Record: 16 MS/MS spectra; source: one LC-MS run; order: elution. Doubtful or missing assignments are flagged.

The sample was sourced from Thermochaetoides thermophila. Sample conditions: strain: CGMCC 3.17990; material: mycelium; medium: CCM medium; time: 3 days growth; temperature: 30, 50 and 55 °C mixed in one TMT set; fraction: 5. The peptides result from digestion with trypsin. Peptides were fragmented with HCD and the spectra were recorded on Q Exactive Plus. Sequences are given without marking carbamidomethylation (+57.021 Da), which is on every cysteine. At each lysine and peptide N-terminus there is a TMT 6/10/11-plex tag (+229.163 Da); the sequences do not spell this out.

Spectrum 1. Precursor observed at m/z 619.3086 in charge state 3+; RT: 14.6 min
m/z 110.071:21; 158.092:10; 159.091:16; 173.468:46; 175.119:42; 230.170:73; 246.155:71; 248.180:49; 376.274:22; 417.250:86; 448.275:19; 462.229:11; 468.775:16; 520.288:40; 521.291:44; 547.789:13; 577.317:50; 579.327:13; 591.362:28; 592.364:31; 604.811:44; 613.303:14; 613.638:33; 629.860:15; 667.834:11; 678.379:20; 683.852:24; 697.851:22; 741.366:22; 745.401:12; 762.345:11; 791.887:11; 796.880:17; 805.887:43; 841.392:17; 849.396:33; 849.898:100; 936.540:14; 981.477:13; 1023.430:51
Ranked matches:
1) KMDTCNWSEAR | 99%
Interpreted peaks:
m/z 110.071:21 "?"; 158.092:10 "y1-NH3"; 159.091:16 "immonium W"; 173.468:46 "?"; 175.119:42 "y1"; 230.170:73 "tag ion"; 246.155:71 "y2"; 248.180:49 "?"; 376.274:22 "?"; 417.250:86 "b3 2+"; 448.275:19 "?"; 462.229:11 "y4"; 468.775:16 "?"; 520.288:40 "?"; 521.291:44 "?"; 547.789:13 "b5 2+"; 577.317:50 "?"; 579.327:13 "?"; 591.362:28 "?"; 592.364:31 "?"; 604.811:44 "b6 2+"; 613.303:14 "precursor-H2O 3+"; 613.638:33 "precursor-NH3 3+"; 629.860:15 "?"; 667.834:11 "?"; 678.379:20 "?"; 683.852:24 "?"; 697.851:22 "b7 2+"; 741.366:22 "b8 2+"; 745.401:12 "?"; 762.345:11 "y6"; 791.887:11 "?"; 796.880:17 "b9-H2O 2+"; 805.887:43 "b9 2+"; 841.392:17 "?"; 849.396:33 "?"; 849.898:100 "?"; 936.540:14 "?"; 981.477:13 "?"; 1023.430:51 "y8"

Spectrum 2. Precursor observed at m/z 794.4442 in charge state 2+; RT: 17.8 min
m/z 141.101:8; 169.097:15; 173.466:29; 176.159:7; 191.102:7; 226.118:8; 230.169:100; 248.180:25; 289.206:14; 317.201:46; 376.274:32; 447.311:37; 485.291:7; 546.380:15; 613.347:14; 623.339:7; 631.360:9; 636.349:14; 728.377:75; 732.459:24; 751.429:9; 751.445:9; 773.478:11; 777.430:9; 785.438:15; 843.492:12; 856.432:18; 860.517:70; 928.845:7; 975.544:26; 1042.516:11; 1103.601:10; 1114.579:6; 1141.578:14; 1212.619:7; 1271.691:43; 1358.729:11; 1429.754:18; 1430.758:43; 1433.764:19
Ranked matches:
1) SPAGAN(deam)QWVAK | 99%
Interpreted peaks:
m/z 141.101:8 "PA-CO internal"; 169.097:15 "PA internal"; 173.466:29 "?"; 176.159:7 "?"; 191.102:7 "?"; 226.118:8 "PAG internal"; 230.169:100 "tag ion"; 248.180:25 "?"; 289.206:14 "a1"; 317.201:46 "b1"; 376.274:32 "y1"; 447.311:37 "y2"; 485.291:7 "b3"; 546.380:15 "y3"; 613.347:14 "b5"; 623.339:7 "?"; 631.360:9 "?"; 636.349:14 "y10 2+"; 728.377:75 "b6"; 732.459:24 "y4"; 751.429:9 "?"; 751.445:9 "?"; 773.478:11 "?"; 777.430:9 "?"; 785.438:15 "precursor-H2O 2+"; 843.492:12 "y5-NH3"; 856.432:18 "b7"; 860.517:70 "y5"; 928.845:7 "?"; 975.544:26 "y6"; 1042.516:11 "b8"; 1103.601:10 "y8"; 1114.579:6 "?"; 1141.578:14 "b9"; 1212.619:7 "b10"; 1271.691:43 "y10"; 1358.729:11 "?"; 1429.754:18 "?"; 1430.758:43 "?"; 1433.764:19 "?"

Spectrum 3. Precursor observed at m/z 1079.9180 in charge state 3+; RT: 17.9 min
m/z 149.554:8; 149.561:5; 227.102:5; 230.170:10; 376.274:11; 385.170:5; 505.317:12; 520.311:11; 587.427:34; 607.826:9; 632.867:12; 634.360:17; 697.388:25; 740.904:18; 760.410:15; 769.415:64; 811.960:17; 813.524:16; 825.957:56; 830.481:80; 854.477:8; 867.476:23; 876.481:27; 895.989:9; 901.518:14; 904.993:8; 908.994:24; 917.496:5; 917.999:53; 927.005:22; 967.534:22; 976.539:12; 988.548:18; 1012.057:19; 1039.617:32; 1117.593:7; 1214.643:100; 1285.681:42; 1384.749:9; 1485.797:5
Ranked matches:
1) KPEPEPQESGITTVAPESAPVEEK with an M+1 precursor | 99%
Interpreted peaks:
m/z 149.554:8 "?"; 149.561:5 "?"; 227.102:5 "PE internal"; 230.170:10 "tag ion"; 376.274:11 "y1"; 385.170:5 "APES internal"; 505.317:12 "y2"; 520.311:11 "b5 2+"; 587.427:34 "b1"; 607.826:9 "y9 2+"; 632.867:12 "b7 2+"; 634.360:17 "y3"; 697.388:25 "b8 2+"; 740.904:18 "b9 2+"; 760.410:15 "b10-H2O 2+"; 769.415:64 "b10 2+"; 811.960:17 "?"; 813.524:16 "b3"; 825.957:56 "b11 2+"; 830.481:80 "y5"; 854.477:8 "?"; 867.476:23 "b12-H2O 2+"; 876.481:27 "b12 2+"; 895.989:9 "?"; 901.518:14 "y6"; 904.993:8 "?"; 908.994:24 "?"; 917.496:5 "?"; 917.999:53 "b13-H2O 2+"; 927.005:22 "b13 2+"; 967.534:22 "b14-H2O 2+"; 976.539:12 "b14 2+"; 988.548:18 "y7"; 1012.057:19 "b15 2+"; 1039.617:32 "b5"; 1117.593:7 "y8"; 1214.643:100 "y9"; 1285.681:42 "y10"; 1384.749:9 "y11"; 1485.797:5 "y12"

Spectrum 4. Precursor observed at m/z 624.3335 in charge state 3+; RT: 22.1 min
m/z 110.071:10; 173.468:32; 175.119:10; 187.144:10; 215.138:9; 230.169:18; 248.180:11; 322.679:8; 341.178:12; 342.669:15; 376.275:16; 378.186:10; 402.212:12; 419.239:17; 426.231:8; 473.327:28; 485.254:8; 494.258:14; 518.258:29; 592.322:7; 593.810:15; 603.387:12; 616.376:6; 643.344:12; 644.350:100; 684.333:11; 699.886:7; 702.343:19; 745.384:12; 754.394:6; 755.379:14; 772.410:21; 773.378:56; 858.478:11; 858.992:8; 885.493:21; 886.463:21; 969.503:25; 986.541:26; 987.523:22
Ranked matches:
1) AENHVAFYM(ox)WK with an M+1 precursor | 15%
2) SRHRSAYGPNPPFR | 10%
3) anything else | 75%
Interpreted peaks (best match):
m/z 110.071:10 "immonium H"; 173.468:32 "?"; 175.119:10 "?"; 187.144:10 "?"; 215.138:9 "?"; 230.169:18 "tag ion"; 248.180:11 "?"; 322.679:8 "?"; 341.178:12 "b4 2+"; 342.669:15 "?"; 376.275:16 "y1"; 378.186:10 "?"; 402.212:12 "?"; 419.239:17 "?"; 426.231:8 "b6 2+"; 473.327:28 "?"; 485.254:8 "?"; 494.258:14 "?"; 518.258:29 "?"; 592.322:7 "?"; 593.810:15 "?"; 603.387:12 "?"; 616.376:6 "?"; 643.344:12 "?"; 644.350:100 "?"; 684.333:11 "?"; 699.886:7 "?"; 702.343:19 "?"; 745.384:12 "?"; 754.394:6 "?"; 755.379:14 "?"; 772.410:21 "?"; 773.378:56 "?"; 858.478:11 "?"; 858.992:8 "?"; 885.493:21 "?"; 886.463:21 "?"; 969.503:25 "?"; 986.541:26 "?"; 987.523:22 "?"

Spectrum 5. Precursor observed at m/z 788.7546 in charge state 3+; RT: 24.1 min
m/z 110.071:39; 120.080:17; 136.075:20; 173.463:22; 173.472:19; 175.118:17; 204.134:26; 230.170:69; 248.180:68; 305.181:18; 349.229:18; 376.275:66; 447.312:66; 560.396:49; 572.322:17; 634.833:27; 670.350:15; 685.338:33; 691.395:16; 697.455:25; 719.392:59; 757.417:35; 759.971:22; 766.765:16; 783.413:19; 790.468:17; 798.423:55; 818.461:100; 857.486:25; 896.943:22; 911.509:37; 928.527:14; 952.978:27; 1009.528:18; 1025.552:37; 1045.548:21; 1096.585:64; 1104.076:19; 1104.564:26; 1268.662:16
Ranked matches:
1) YYEILNAPDQACHLAK | 99%
Interpreted peaks:
m/z 110.071:39 "immonium H"; 120.080:17 "?"; 136.075:20 "immonium Y"; 173.463:22 "?"; 173.472:19 "?"; 175.118:17 "?"; 204.134:26 "?"; 230.170:69 "tag ion"; 248.180:68 "?"; 305.181:18 "?"; 349.229:18 "y4 2+"; 376.275:66 "y1"; 447.312:66 "y2"; 560.396:49 "y3"; 572.322:17 "?"; 634.833:27 "y9 2+"; 670.350:15 "y10 2+"; 685.338:33 "b3"; 691.395:16 "?"; 697.455:25 "y4"; 719.392:59 "?"; 757.417:35 "?"; 759.971:22 "?"; 766.765:16 "?"; 783.413:19 "?"; 790.468:17 "?"; 798.423:55 "b4"; 818.461:100 "?"; 857.486:25 "y5"; 896.943:22 "?"; 911.509:37 "b5"; 928.527:14 "y6"; 952.978:27 "?"; 1009.528:18 "?"; 1025.552:37 "b6"; 1045.548:21 "?"; 1096.585:64 "b7"; 1104.076:19 "?"; 1104.564:26 "?"; 1268.662:16 "y9"

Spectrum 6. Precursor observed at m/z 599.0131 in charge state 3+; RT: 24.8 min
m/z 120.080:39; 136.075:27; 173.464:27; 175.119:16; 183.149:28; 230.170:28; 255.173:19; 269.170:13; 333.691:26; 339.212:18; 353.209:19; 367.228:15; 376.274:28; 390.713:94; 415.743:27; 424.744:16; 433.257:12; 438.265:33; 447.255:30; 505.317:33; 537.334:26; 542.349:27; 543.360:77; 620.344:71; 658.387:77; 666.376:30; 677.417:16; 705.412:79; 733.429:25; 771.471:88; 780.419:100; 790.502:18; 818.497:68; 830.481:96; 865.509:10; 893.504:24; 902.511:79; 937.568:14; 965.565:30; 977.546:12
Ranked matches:
1) HAVENIMLN(deam)GVVIR | 90%
Interpreted peaks:
m/z 120.080:39 "?"; 136.075:27 "?"; 173.464:27 "?"; 175.119:16 "y1"; 183.149:28 "?"; 230.170:28 "tag ion"; 255.173:19 "?"; 269.170:13 "b3 2+"; 333.691:26 "b4 2+"; 339.212:18 "?"; 353.209:19 "?"; 367.228:15 "b1"; 376.274:28 "?"; 390.713:94 "b5 2+"; 415.743:27 "?"; 424.744:16 "?"; 433.257:12 "?"; 438.265:33 "b2"; 447.255:30 "b6 2+"; 505.317:33 "?"; 537.334:26 "b3"; 542.349:27 "?"; 543.360:77 "y5"; 620.344:71 "?"; 658.387:77 "y6"; 666.376:30 "b4"; 677.417:16 "?"; 705.412:79 "?"; 733.429:25 "?"; 771.471:88 "y7"; 780.419:100 "b5"; 790.502:18 "?"; 818.497:68 "?"; 830.481:96 "?"; 865.509:10 "a6"; 893.504:24 "b6"; 902.511:79 "y8"; 937.568:14 "?"; 965.565:30 "?"; 977.546:12 "?"

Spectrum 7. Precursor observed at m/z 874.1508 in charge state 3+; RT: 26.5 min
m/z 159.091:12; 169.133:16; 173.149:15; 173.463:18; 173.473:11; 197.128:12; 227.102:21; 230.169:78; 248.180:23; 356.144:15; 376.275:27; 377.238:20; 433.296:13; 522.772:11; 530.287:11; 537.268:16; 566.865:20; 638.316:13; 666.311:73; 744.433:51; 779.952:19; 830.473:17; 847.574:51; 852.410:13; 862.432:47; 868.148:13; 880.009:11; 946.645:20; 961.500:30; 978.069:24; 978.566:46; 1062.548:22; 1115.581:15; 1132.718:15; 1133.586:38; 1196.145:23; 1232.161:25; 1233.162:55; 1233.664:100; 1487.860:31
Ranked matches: none found

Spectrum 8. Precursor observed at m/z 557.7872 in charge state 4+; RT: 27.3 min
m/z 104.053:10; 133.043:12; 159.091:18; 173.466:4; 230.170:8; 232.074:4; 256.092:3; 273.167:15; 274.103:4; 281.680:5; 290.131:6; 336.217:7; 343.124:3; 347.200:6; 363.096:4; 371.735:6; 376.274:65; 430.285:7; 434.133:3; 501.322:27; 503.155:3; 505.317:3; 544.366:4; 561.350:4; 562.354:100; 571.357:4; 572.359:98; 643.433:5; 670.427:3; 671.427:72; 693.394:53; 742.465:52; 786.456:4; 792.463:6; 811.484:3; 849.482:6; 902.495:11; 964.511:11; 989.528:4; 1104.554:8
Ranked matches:
1) SLAAVACSDGTN(deam)GVMWK with an M+2 precursor | 90%
Interpreted peaks:
m/z 104.053:10 "immonium M"; 133.043:12 "immonium C(cam)"; 159.091:18 "immonium W"; 173.466:4 "?"; 230.170:8 "tag ion"; 232.074:4 "AC internal"; 256.092:3 "DGT-H2O internal"; 273.167:15 "y2-NH3 2+"; 274.103:4 "DGT internal"; 281.680:5 "y2 2+"; 290.131:6 "?"; 336.217:7 "?"; 343.124:3 "?"; 347.200:6 "y3 2+"; 363.096:4 "CSD internal"; 371.735:6 "?"; 376.274:65 "y1"; 430.285:7 "b2"; 434.133:3 "ACSD internal"; 501.322:27 "b3"; 503.155:3 "?"; 505.317:3 "?"; 544.366:4 "a4"; 561.350:4 "?"; 562.354:100 "y2"; 571.357:4 "?"; 572.359:98 "b4"; 643.433:5 "a5"; 670.427:3 "?"; 671.427:72 "b5"; 693.394:53 "y3"; 742.465:52 "b6"; 786.456:4 "?"; 792.463:6 "y4"; 811.484:3 "?"; 849.482:6 "y5"; 902.495:11 "b7"; 964.511:11 "y6"; 989.528:4 "b8"; 1104.554:8 "b9"

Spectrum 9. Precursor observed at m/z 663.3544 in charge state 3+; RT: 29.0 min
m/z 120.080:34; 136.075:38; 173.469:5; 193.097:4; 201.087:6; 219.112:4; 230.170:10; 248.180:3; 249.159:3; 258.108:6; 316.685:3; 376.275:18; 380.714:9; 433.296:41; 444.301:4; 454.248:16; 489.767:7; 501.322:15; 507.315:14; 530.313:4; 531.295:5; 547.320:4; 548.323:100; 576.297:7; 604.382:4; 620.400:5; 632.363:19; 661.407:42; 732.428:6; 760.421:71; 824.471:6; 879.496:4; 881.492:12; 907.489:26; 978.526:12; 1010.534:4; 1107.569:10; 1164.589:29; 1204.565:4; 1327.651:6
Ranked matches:
1) TLGMQFAEGYIN(deam)GK | 99%
Interpreted peaks:
m/z 120.080:34 "immonium F"; 136.075:38 "immonium Y"; 173.469:5 "?"; 193.097:4 "?"; 201.087:6 "AE internal"; 219.112:4 "FA internal"; 230.170:10 "tag ion"; 248.180:3 "?"; 249.159:3 "?"; 258.108:6 "AEG internal"; 316.685:3 "?"; 376.275:18 "y1"; 380.714:9 "?"; 433.296:41 "y2"; 444.301:4 "b2"; 454.248:16 "?"; 489.767:7 "?"; 501.322:15 "b3"; 507.315:14 "?"; 530.313:4 "y3-H2O"; 531.295:5 "y3-NH3"; 547.320:4 "?"; 548.323:100 "y3"; 576.297:7 "?"; 604.382:4 "?"; 620.400:5 "?"; 632.363:19 "b4"; 661.407:42 "y4"; 732.428:6 "a5"; 760.421:71 "b5"; 824.471:6 "y5"; 879.496:4 "a6"; 881.492:12 "y6"; 907.489:26 "b6"; 978.526:12 "b7"; 1010.534:4 "y7"; 1107.569:10 "b8"; 1164.589:29 "b9"; 1204.565:4 "?"; 1327.651:6 "b10"

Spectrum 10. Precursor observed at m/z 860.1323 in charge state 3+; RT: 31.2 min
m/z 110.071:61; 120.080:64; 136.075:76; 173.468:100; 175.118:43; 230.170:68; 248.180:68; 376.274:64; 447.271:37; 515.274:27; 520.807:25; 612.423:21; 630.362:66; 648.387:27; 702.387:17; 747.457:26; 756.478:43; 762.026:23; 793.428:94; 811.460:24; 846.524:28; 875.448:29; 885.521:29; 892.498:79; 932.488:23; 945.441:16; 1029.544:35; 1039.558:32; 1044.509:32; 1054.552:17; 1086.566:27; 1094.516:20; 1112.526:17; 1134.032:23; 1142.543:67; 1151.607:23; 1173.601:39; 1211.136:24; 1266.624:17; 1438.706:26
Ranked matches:
1) VVLATN(deam)GYTAAISGPPQSLFQGR with an M+1 precursor | 75%
2) anything else | 25%
Interpreted peaks:
m/z 110.071:61 "?"; 120.080:64 "immonium F"; 136.075:76 "immonium Y"; 173.468:100 "?"; 175.118:43 "y1"; 230.170:68 "tag ion"; 248.180:68 "?"; 376.274:64 "?"; 447.271:37 "?"; 515.274:27 "y9 2+"; 520.807:25 "?"; 612.423:21 "b4"; 630.362:66 "?"; 648.387:27 "?"; 702.387:17 "?"; 747.457:26 "?"; 756.478:43 "?"; 762.026:23 "?"; 793.428:94 "?"; 811.460:24 "?"; 846.524:28 "?"; 875.448:29 "y17 2+"; 885.521:29 "b7"; 892.498:79 "?"; 932.488:23 "y8"; 945.441:16 "?"; 1029.544:35 "y9"; 1039.558:32 "?"; 1044.509:32 "?"; 1054.552:17 "?"; 1086.566:27 "y10"; 1094.516:20 "?"; 1112.526:17 "?"; 1134.032:23 "?"; 1142.543:67 "?"; 1151.607:23 "?"; 1173.601:39 "y11"; 1211.136:24 "?"; 1266.624:17 "?"; 1438.706:26 "?"

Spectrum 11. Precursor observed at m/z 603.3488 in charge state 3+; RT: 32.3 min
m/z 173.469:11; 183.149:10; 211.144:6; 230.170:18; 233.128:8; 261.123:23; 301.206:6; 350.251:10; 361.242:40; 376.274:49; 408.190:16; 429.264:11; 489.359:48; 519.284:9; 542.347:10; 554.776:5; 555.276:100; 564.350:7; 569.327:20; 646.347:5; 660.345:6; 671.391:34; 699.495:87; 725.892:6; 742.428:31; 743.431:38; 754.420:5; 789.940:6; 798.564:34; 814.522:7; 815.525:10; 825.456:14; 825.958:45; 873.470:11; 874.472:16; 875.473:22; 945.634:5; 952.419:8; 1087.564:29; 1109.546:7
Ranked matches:
1) AQLEAMVDPLIK, carrying a sodium ion in place of a proton (+21.982 Da) at an undetermined site | 90%
Interpreted peaks:
m/z 173.469:11 "?"; 183.149:10 "?"; 211.144:6 "?"; 230.170:18 "tag ion"; 233.128:8 "?"; 261.123:23 "?"; 301.206:6 "b1"; 350.251:10 "y4 2+"; 361.242:40 "?"; 376.274:49 "y1"; 408.190:16 "?"; 429.264:11 "b2"; 489.359:48 "y2"; 519.284:9 "?"; 542.347:10 "b3"; 554.776:5 "?"; 555.276:100 "?"; 564.350:7 "?"; 569.327:20 "y8 2+"; 646.347:5 "?"; 660.345:6 "?"; 671.391:34 "b4"; 699.495:87 "y4"; 725.892:6 "?"; 742.428:31 "b5"; 743.431:38 "?"; 754.420:5 "y11 2+"; 789.940:6 "?"; 798.564:34 "?"; 814.522:7 "?"; 815.525:10 "?"; 825.456:14 "?"; 825.958:45 "?"; 873.470:11 "b6"; 874.472:16 "?"; 875.473:22 "?"; 945.634:5 "?"; 952.419:8 "?"; 1087.564:29 "?"; 1109.546:7 "b8"

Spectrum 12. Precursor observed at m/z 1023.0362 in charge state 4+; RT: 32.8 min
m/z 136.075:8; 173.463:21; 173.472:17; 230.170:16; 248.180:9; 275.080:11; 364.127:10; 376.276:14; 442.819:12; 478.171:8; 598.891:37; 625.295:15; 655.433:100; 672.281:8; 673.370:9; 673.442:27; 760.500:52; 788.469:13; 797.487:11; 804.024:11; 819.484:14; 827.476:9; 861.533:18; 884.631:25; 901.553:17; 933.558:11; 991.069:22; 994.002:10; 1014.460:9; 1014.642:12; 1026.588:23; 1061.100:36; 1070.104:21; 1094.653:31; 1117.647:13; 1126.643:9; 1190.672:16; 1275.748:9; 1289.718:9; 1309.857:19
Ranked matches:
1) VLVYDPTMQCVHIAETTSTTPDTTTPLSPAEVLLR with an M+3 precursor | 55%
2) LPGFVQDNDDDDDDVFSSAVKSEFSLRPRK with an M+3 precursor | 5%
3) anything else | 40%
Interpreted peaks (best match):
m/z 136.075:8 "immonium Y"; 173.463:21 "?"; 173.472:17 "?"; 230.170:16 "tag ion"; 248.180:9 "?"; 275.080:11 "?"; 364.127:10 "?"; 376.276:14 "?"; 442.819:12 "?"; 478.171:8 "?"; 598.891:37 "?"; 625.295:15 "?"; 655.433:100 "?"; 672.281:8 "?"; 673.370:9 "?"; 673.442:27 "?"; 760.500:52 "?"; 788.469:13 "?"; 797.487:11 "y7"; 804.024:11 "?"; 819.484:14 "b5"; 827.476:9 "?"; 861.533:18 "?"; 884.631:25 "?"; 901.553:17 "?"; 933.558:11 "?"; 991.069:22 "?"; 994.002:10 "?"; 1014.460:9 "?"; 1014.642:12 "?"; 1026.588:23 "?"; 1061.100:36 "?"; 1070.104:21 "?"; 1094.653:31 "y10"; 1117.647:13 "?"; 1126.643:9 "?"; 1190.672:16 "?"; 1275.748:9 "?"; 1289.718:9 "?"; 1309.857:19 "?"

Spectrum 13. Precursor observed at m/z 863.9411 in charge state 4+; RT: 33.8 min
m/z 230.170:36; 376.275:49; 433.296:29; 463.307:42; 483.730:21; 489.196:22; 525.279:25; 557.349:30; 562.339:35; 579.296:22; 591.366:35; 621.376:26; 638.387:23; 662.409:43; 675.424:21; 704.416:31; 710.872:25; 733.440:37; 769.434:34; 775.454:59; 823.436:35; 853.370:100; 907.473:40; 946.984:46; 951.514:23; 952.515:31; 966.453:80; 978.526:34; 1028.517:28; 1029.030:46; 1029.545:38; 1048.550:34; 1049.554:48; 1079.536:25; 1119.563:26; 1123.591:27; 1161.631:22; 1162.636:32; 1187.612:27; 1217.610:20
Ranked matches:
1) AYDCNIIESTTSW(diox)LFDKNEIEGK | 85%
2) anything else | 15%
Interpreted peaks:
m/z 230.170:36 "tag ion"; 376.275:49 "y1"; 433.296:29 "y2"; 463.307:42 "?"; 483.730:21 "?"; 489.196:22 "?"; 525.279:25 "?"; 557.349:30 "?"; 562.339:35 "y3"; 579.296:22 "b3"; 591.366:35 "?"; 621.376:26 "?"; 638.387:23 "y7 2+"; 662.409:43 "?"; 675.424:21 "y4"; 704.416:31 "?"; 710.872:25 "?"; 733.440:37 "LFDK internal"; 769.434:34 "y9 2+"; 775.454:59 "?"; 823.436:35 "?"; 853.370:100 "b5"; 907.473:40 "?"; 946.984:46 "?"; 951.514:23 "?"; 952.515:31 "?"; 966.453:80 "b6"; 978.526:34 "y12 2+"; 1028.517:28 "?"; 1029.030:46 "?"; 1029.545:38 "?"; 1048.550:34 "?"; 1049.554:48 "?"; 1079.536:25 "b7"; 1119.563:26 "?"; 1123.591:27 "?"; 1161.631:22 "?"; 1162.636:32 "?"; 1187.612:27 "y16 2+"; 1217.610:20 "?"

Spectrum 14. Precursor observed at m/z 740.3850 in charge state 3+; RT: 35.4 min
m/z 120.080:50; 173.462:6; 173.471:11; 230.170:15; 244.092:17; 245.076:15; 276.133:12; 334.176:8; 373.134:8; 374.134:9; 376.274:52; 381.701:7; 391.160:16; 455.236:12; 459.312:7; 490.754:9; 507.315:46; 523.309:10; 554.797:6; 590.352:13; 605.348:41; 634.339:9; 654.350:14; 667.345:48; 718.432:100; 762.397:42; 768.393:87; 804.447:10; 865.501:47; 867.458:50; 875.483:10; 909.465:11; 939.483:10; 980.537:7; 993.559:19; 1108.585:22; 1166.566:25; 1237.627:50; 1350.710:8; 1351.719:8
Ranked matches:
1) EFGAQFAADIADVM(ox)MK with an M+1 precursor | 85%
2) EFGAQFAADIADVMM(ox)K with an M+1 precursor | 5%
Interpreted peaks (best match):
m/z 120.080:50 "immonium F"; 173.462:6 "?"; 173.471:11 "?"; 230.170:15 "tag ion"; 244.092:17 "?"; 245.076:15 "?"; 276.133:12 "FGA internal"; 334.176:8 "?"; 373.134:8 "?"; 374.134:9 "?"; 376.274:52 "y1"; 381.701:7 "?"; 391.160:16 "?"; 455.236:12 "?"; 459.312:7 "?"; 490.754:9 "?"; 507.315:46 "y2"; 523.309:10 "?"; 554.797:6 "?"; 590.352:13 "y3-CH4SO"; 605.348:41 "?"; 634.339:9 "b4"; 654.350:14 "y3"; 667.345:48 "?"; 718.432:100 "?"; 762.397:42 "b5"; 768.393:87 "?"; 804.447:10 "y5-CH4SO"; 865.501:47 "?"; 867.458:50 "?"; 875.483:10 "y6-CH4SO"; 909.465:11 "b6"; 939.483:10 "y6"; 980.537:7 "?"; 993.559:19 "?"; 1108.585:22 "?"; 1166.566:25 "b9"; 1237.627:50 "?"; 1350.710:8 "?"; 1351.719:8 "?"

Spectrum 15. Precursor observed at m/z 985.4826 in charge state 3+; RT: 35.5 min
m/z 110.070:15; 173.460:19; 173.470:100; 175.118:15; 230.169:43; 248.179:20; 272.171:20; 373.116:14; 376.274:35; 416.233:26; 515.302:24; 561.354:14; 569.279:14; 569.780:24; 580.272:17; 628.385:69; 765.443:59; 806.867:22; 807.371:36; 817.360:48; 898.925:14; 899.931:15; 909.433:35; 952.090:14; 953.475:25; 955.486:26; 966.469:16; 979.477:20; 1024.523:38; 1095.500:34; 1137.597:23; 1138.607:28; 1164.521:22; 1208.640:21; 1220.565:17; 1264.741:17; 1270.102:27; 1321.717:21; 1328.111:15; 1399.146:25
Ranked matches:
1) ADVLHPCDVMEDLAIAYGFNSLPR and a sodium ion in place of a proton (+21.982 Da), position not fixed by the fragments | 90%
Interpreted peaks:
m/z 110.070:15 "immonium H"; 173.460:19 "?"; 173.470:100 "?"; 175.118:15 "y1"; 230.169:43 "tag ion"; 248.179:20 "?"; 272.171:20 "y2"; 373.116:14 "PCD internal"; 376.274:35 "?"; 416.233:26 "b2"; 515.302:24 "b3"; 561.354:14 "?"; 569.279:14 "b8 2+"; 569.780:24 "?"; 580.272:17 "?"; 628.385:69 "b4"; 765.443:59 "b5"; 806.867:22 "?"; 807.371:36 "?"; 817.360:48 "b12 2+"; 898.925:14 "?"; 899.931:15 "?"; 909.433:35 "?"; 952.090:14 "?"; 953.475:25 "y8"; 955.486:26 "?"; 966.469:16 "?"; 979.477:20 "precursor-H2O 3+"; 1024.523:38 "y9"; 1095.500:34 "y19 2+"; 1137.597:23 "y10"; 1138.607:28 "y10 13C"; 1164.521:22 "?"; 1208.640:21 "y11"; 1220.565:17 "y21 2+"; 1264.741:17 "?"; 1270.102:27 "y22 2+"; 1321.717:21 "y12"; 1328.111:15 "?"; 1399.146:25 "?"

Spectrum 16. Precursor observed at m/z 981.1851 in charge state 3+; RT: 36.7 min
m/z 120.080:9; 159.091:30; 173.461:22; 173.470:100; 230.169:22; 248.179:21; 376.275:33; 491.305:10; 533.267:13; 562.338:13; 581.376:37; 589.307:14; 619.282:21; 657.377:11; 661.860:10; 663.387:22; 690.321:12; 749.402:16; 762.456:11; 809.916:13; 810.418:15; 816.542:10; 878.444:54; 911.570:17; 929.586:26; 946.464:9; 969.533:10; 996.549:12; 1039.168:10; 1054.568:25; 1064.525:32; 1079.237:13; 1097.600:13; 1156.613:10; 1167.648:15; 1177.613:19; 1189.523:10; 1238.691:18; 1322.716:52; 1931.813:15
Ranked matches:
1) EGYAVEWIVDNLPGATSFVTADK with an M+1 precursor | 99%
Interpreted peaks:
m/z 120.080:9 "immonium F"; 159.091:30 "immonium W"; 173.461:22 "?"; 173.470:100 "?"; 230.169:22 "tag ion"; 248.179:21 "?"; 376.275:33 "y1"; 491.305:10 "y2"; 533.267:13 "?"; 562.338:13 "y3"; 581.376:37 "?"; 589.307:14 "?"; 619.282:21 "?"; 657.377:11 "?"; 661.860:10 "y11 2+"; 663.387:22 "y4"; 690.321:12 "?"; 749.402:16 "b5"; 762.456:11 "y5"; 809.916:13 "?"; 810.418:15 "?"; 816.542:10 "?"; 878.444:54 "b6"; 911.570:17 "?"; 929.586:26 "?"; 946.464:9 "?"; 969.533:10 "?"; 996.549:12 "y7"; 1039.168:10 "?"; 1054.568:25 "?"; 1064.525:32 "b7"; 1079.237:13 "?"; 1097.600:13 "y8"; 1156.613:10 "?"; 1167.648:15 "?"; 1177.613:19 "b8"; 1189.523:10 "?"; 1238.691:18 "?"; 1322.716:52 "y11"; 1931.813:15 "?"